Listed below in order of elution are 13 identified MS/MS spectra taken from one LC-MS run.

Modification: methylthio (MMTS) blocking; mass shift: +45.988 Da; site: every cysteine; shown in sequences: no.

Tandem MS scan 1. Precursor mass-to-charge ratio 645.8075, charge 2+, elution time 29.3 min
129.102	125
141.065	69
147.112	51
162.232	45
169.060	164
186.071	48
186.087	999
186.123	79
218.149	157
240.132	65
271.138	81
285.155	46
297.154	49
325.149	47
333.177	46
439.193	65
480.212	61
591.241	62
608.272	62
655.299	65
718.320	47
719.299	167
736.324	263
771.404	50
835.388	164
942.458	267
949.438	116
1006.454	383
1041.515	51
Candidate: ANVGNVQQM[Oxidation]DAK
Estimated confidence: high, 99%
Assignments:
129.102	125	y1-H2O+
141.065	69	?
147.112	51	y1+
162.232	45	?
169.060	164	b2-NH3+
186.071	48	?
186.087	999	b2+
186.123	79	?
218.149	157	y2+
240.132	65	?
271.138	81	NVG internal
285.155	46	b3+
297.154	49	?
325.149	47	b4-NH3+
333.177	46	y3+
439.193	65	b5-NH3+
480.212	61	y4+
591.241	62	y5-NH3+
608.272	62	y5+
655.299	65	?
718.320	47	y6-H2O+
719.299	167	y6-NH3+
736.324	263	y6+
771.404	50	?
835.388	164	y7+
942.458	267	y9-CH4SO+
949.438	116	y8+
1006.454	383	y9+
1041.515	51	?

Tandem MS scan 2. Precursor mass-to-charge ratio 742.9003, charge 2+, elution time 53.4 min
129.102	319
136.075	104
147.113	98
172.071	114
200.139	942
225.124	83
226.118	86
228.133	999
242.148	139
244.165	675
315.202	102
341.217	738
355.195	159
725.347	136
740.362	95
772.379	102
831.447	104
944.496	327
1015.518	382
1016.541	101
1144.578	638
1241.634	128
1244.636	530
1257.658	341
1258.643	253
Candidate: NLIEAAEDKKEPK
Estimated confidence: fairly high, 90%
Assignments:
129.102	319	y1-H2O+
136.075	104	?
147.113	98	y1+
172.071	114	?
200.139	942	a2+
225.124	83	?
226.118	86	?
228.133	999	b2+
242.148	139	?
244.165	675	y2+
315.202	102	?
341.217	738	b3+
355.195	159	y3-H2O+
725.347	136	?
740.362	95	?
772.379	102	?
831.447	104	?
944.496	327	y8+
1015.518	382	?
1016.541	101	?
1144.578	638	y10+
1241.634	128	b11+
1244.636	530	?
1257.658	341	y11+
1258.643	253	?

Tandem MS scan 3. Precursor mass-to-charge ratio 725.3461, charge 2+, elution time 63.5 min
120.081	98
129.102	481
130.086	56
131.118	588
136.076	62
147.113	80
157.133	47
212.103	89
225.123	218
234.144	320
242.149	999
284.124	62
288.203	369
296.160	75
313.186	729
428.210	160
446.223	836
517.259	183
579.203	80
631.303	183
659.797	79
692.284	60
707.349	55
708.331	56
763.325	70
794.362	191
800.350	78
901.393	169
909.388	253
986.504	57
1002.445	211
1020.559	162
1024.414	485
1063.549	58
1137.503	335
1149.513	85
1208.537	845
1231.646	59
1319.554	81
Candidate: IQAIDDYNAPDSK
Estimated confidence: high, 99%
Assignments:
120.081	98	?
129.102	481	y1-H2O+
130.086	56	y1-NH3+
131.118	588	?
136.076	62	imm(Y)
147.113	80	y1+
157.133	47	?
212.103	89	?
225.123	218	b2-NH3+
234.144	320	y2+
242.149	999	b2+
284.124	62	APD internal
288.203	369	?
296.160	75	b3-NH3+
313.186	729	b3+
428.210	160	y4-H2O+
446.223	836	y4+
517.259	183	y5+
579.203	80	?
631.303	183	y6+
659.797	79	y12-H2O++
692.284	60	?
707.349	55	?
708.331	56	?
763.325	70	?
794.362	191	y7+
800.350	78	?
901.393	169	?
909.388	253	y8+
986.504	57	?
1002.445	211	?
1020.559	162	?
1024.414	485	y9+
1063.549	58	?
1137.503	335	y10+
1149.513	85	?
1208.537	845	y11+
1231.646	59	?
1319.554	81	?

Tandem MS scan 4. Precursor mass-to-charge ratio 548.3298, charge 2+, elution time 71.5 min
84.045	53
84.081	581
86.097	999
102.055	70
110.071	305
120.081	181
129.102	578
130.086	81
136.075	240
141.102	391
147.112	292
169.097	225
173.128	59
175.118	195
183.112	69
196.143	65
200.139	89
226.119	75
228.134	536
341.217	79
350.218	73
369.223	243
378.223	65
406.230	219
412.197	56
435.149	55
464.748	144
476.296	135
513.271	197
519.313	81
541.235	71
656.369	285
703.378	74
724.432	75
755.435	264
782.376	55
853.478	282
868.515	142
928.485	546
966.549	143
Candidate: LNIVHITGTK
Estimated confidence: high, 99%
Assignments:
84.045	53	?
84.081	581	imm(K-NH3)
86.097	999	imm(L/I)
102.055	70	?
110.071	305	imm(H)
120.081	181	?
129.102	578	y1-H2O+
130.086	81	y1-NH3+
136.075	240	?
141.102	391	?
147.112	292	y1+
169.097	225	?
173.128	59	?
175.118	195	?
183.112	69	?
196.143	65	?
200.139	89	a2+
226.119	75	?
228.134	536	b2+
341.217	79	b3+
350.218	73	IVH internal
369.223	243	?
378.223	65	y7++
406.230	219	y4+
412.197	56	?
435.149	55	?
464.748	144	?
476.296	135	?
513.271	197	?
519.313	81	y5+
541.235	71	?
656.369	285	y6+
703.378	74	?
724.432	75	?
755.435	264	y7+
782.376	55	?
853.478	282	?
868.515	142	y8+
928.485	546	?
966.549	143	?

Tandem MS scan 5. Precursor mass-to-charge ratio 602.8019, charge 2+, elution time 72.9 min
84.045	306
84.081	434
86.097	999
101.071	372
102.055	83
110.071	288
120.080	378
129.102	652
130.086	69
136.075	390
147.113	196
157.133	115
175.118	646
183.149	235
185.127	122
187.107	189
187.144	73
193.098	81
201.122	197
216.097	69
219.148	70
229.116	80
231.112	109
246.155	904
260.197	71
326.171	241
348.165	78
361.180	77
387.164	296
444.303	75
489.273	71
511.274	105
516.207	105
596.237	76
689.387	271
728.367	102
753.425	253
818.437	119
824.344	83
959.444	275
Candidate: [Gln->pyro-Glu]-QFQESLKDAR
Estimated confidence: high, 99%
Assignments:
84.045	306	a1+
84.081	434	imm(K-NH3)
86.097	999	imm(L/I)
101.071	372	imm(Q)
102.055	83	imm(E)
110.071	288	?
120.080	378	imm(F)
129.102	652	?
130.086	69	?
136.075	390	?
147.113	196	?
157.133	115	?
175.118	646	y1+
183.149	235	?
185.127	122	?
187.107	189	?
187.144	73	?
193.098	81	?
201.122	197	SL internal
216.097	69	?
219.148	70	?
229.116	80	?
231.112	109	a2+
246.155	904	y2+
260.197	71	?
326.171	241	?
348.165	78	?
361.180	77	y3+
387.164	296	b3+
444.303	75	?
489.273	71	y4+
511.274	105	?
516.207	105	b4+
596.237	76	?
689.387	271	y6+
728.367	102	?
753.425	253	?
818.437	119	y7+
824.344	83	?
959.444	275	b8+

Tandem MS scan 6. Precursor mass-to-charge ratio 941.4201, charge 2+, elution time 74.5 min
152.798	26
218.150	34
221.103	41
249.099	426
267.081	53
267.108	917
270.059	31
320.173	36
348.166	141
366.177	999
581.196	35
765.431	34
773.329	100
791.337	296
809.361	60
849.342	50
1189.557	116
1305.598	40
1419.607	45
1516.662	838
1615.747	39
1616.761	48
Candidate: EHVPDDINLDEEEEAK
Estimated confidence: fairly high, 90%
Assignments:
152.798	26	?
218.150	34	y2+
221.103	41	?
249.099	426	b2-H2O+
267.081	53	?
267.108	917	b2+
270.059	31	?
320.173	36	?
348.166	141	b3-H2O+
366.177	999	b3+
581.196	35	?
765.431	34	?
773.329	100	?
791.337	296	?
809.361	60	?
849.342	50	y7+
1189.557	116	y10+
1305.598	40	?
1419.607	45	y12+
1516.662	838	y13+
1615.747	39	y14+
1616.761	48	y14+ isotope

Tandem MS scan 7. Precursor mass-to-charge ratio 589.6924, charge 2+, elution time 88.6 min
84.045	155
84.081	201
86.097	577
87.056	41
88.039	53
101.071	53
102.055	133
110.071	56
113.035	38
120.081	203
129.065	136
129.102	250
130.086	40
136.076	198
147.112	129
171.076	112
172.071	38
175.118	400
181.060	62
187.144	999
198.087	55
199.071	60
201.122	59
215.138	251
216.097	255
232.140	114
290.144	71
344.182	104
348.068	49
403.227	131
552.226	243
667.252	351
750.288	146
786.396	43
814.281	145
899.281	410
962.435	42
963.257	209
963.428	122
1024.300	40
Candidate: TNCM[Oxidation]DCLDR
Estimated confidence: high, 99%
Assignments:
84.045	155	?
84.081	201	?
86.097	577	imm(L/I)
87.056	41	imm(N)
88.039	53	imm(D)
101.071	53	?
102.055	133	?
110.071	56	?
113.035	38	?
120.081	203	?
129.065	136	?
129.102	250	?
130.086	40	?
136.076	198	?
147.112	129	?
171.076	112	?
172.071	38	?
175.118	400	y1+
181.060	62	?
187.144	999	?
198.087	55	b2-H2O+
199.071	60	b2-NH3+
201.122	59	?
215.138	251	?
216.097	255	b2+
232.140	114	?
290.144	71	y2+
344.182	104	?
348.068	49	b3-NH3+
403.227	131	y3+
552.226	243	y4+
667.252	351	y5+
750.288	146	y6-CH4SO+
786.396	43	?
814.281	145	y6+
899.281	410	y7-CH4SO+
962.435	42	?
963.257	209	?
963.428	122	?
1024.300	40	?

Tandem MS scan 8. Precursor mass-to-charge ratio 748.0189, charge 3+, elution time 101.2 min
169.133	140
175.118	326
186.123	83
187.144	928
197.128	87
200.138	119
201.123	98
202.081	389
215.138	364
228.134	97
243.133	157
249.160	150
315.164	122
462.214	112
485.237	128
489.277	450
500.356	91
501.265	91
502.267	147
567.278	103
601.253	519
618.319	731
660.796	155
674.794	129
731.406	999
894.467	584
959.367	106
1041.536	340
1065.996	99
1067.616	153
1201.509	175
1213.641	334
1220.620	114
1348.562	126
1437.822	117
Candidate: IEEERHEYDFYIESNLR
Estimated confidence: high, 99%
Assignments:
169.133	140	?
175.118	326	y1+
186.123	83	?
187.144	928	?
197.128	87	?
200.138	119	NL-CO internal
201.123	98	?
202.081	389	SN internal
215.138	364	a2+
228.134	97	NL internal
243.133	157	b2+
249.160	150	?
315.164	122	SNL internal
462.214	112	b7++
485.237	128	?
489.277	450	y4+
500.356	91	?
501.265	91	?
502.267	147	?
567.278	103	?
601.253	519	b9++
618.319	731	y5+
660.796	155	?
674.794	129	b10++
731.406	999	y6+
894.467	584	y7+
959.367	106	?
1041.536	340	y8+
1065.996	99	?
1067.616	153	?
1201.509	175	b9+
1213.641	334	?
1220.620	114	?
1348.562	126	?
1437.822	117	?

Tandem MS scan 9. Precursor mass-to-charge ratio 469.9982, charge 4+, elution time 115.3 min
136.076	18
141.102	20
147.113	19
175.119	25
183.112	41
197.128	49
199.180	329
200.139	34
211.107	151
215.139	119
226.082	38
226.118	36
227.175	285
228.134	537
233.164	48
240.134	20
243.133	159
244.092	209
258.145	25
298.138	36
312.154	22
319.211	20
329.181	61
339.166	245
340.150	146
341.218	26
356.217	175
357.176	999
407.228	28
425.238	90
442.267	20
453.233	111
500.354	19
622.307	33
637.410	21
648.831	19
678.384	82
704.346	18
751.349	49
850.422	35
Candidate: LELPQGFNKVEYFHR
Estimated confidence: fairly high, 90%
Assignments:
136.076	18	imm(Y)
141.102	20	?
147.113	19	?
175.119	25	y1+
183.112	41	?
197.128	49	?
199.180	329	?
200.139	34	?
211.107	151	?
215.139	119	a2+
226.082	38	?
226.118	36	?
227.175	285	?
228.134	537	?
233.164	48	?
240.134	20	?
243.133	159	b2+
244.092	209	?
258.145	25	?
298.138	36	?
312.154	22	?
319.211	20	?
329.181	61	?
339.166	245	?
340.150	146	?
341.218	26	?
356.217	175	b3+
357.176	999	?
407.228	28	?
425.238	90	?
442.267	20	?
453.233	111	?
500.354	19	?
622.307	33	y4+
637.410	21	?
648.831	19	y10++
678.384	82	?
704.346	18	y11-NH3++
751.349	49	y5+
850.422	35	y6+

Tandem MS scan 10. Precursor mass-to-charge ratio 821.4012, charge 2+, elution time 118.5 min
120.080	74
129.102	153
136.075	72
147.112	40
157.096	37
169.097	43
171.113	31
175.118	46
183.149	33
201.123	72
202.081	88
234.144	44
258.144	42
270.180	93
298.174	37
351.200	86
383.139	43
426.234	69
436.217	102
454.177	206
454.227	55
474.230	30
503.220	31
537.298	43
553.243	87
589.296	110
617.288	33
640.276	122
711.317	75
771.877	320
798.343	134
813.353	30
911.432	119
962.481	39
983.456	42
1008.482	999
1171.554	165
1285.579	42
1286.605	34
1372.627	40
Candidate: VGLSNYPLSASVACSK
Estimated confidence: high, 99%
Assignments:
120.080	74	?
129.102	153	a2+
136.075	72	imm(Y)
147.112	40	y1+
157.096	37	b2+
169.097	43	?
171.113	31	GL internal
175.118	46	?
183.149	33	?
201.123	72	LS internal
202.081	88	SN internal
234.144	44	y2+
258.144	42	GLS internal
270.180	93	b3+
298.174	37	PLS internal
351.200	86	?
383.139	43	y3+
426.234	69	?
436.217	102	?
454.177	206	y4+
454.227	55	b5-NH3+
474.230	30	?
503.220	31	?
537.298	43	?
553.243	87	y5+
589.296	110	?
617.288	33	b6-NH3+
640.276	122	y6+
711.317	75	y7+
771.877	320	y15++
798.343	134	y8+
813.353	30	?
911.432	119	y9+
962.481	39	?
983.456	42	?
1008.482	999	y10+
1171.554	165	y11+
1285.579	42	y12+
1286.605	34	?
1372.627	40	y13+

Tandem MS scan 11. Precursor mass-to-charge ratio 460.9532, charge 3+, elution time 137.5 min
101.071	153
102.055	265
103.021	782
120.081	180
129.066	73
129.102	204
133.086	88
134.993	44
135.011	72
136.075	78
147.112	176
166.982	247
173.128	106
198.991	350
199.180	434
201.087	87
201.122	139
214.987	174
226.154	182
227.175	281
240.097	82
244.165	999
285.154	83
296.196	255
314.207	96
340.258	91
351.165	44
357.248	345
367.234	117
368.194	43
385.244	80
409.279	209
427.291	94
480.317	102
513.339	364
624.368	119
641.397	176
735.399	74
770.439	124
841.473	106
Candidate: LLLSLAEQGVLPK
Estimated confidence: high, 99%
Assignments:
101.071	153	imm(Q)
102.055	265	imm(E)
103.021	782	?
120.081	180	?
129.066	73	?
129.102	204	y1-H2O+
133.086	88	?
134.993	44	?
135.011	72	?
136.075	78	?
147.112	176	y1+
166.982	247	?
173.128	106	LS-CO internal
198.991	350	?
199.180	434	a2+
201.087	87	AE internal
201.122	139	LS internal
214.987	174	?
226.154	182	y2-H2O+
227.175	281	b2+
240.097	82	?
244.165	999	y2+
285.154	83	QGV internal
296.196	255	LLS-H2O internal
314.207	96	LLS internal
340.258	91	b3+
351.165	44	?
357.248	345	y3+
367.234	117	GVLP internal
368.194	43	?
385.244	80	LSLA internal
409.279	209	b4-H2O+
427.291	94	b4+
480.317	102	?
513.339	364	y5+
624.368	119	y6-NH3+
641.397	176	y6+
735.399	74	?
770.439	124	y7+
841.473	106	y8+

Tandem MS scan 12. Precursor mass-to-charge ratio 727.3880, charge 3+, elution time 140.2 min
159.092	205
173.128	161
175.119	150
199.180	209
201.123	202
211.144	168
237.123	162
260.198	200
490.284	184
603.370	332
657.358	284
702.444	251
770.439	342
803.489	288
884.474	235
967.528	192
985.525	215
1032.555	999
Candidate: KGDVGSLLNTYNDTVIETLK
Estimated confidence: high, 99%
Assignments:
159.092	205	?
173.128	161	SL-CO internal
175.119	150	?
199.180	209	?
201.123	202	SL internal
211.144	168	?
237.123	162	?
260.198	200	y2+
490.284	184	y4+
603.370	332	y5+
657.358	284	b7+
702.444	251	y6+
770.439	342	b8+
803.489	288	y7+
884.474	235	b9+
967.528	192	b10-H2O+
985.525	215	b10+
1032.555	999	y9+

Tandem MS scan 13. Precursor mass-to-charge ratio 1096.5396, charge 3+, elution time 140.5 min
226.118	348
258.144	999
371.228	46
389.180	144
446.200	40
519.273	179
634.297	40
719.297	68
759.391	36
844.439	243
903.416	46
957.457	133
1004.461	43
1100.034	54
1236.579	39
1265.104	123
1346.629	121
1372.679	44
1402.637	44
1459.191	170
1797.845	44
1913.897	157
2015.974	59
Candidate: SVALPQYGTGDALTPEWEGSIRDPIDATEAK
Estimated confidence: fairly high, 90%
Assignments:
226.118	348	PQ internal
258.144	999	b3+
371.228	46	b4+
389.180	144	PQY internal
446.200	40	PQYG internal
519.273	179	y5+
634.297	40	y6+
719.297	68	?
759.391	36	b7+
844.439	243	y8+
903.416	46	?
957.457	133	y17++
1004.461	43	?
1100.034	54	y20++
1236.579	39	y23++
1265.104	123	y24++
1346.629	121	y25++
1372.679	44	y13+
1402.637	44	?
1459.191	170	y27++
1797.845	44	?
1913.897	157	y17+
2015.974	59	?

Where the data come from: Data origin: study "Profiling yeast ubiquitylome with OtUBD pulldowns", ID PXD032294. Taxon: Saccharomyces cerevisiae. Proteins were cut into peptides with trypsin. Acquired on Q Exactive.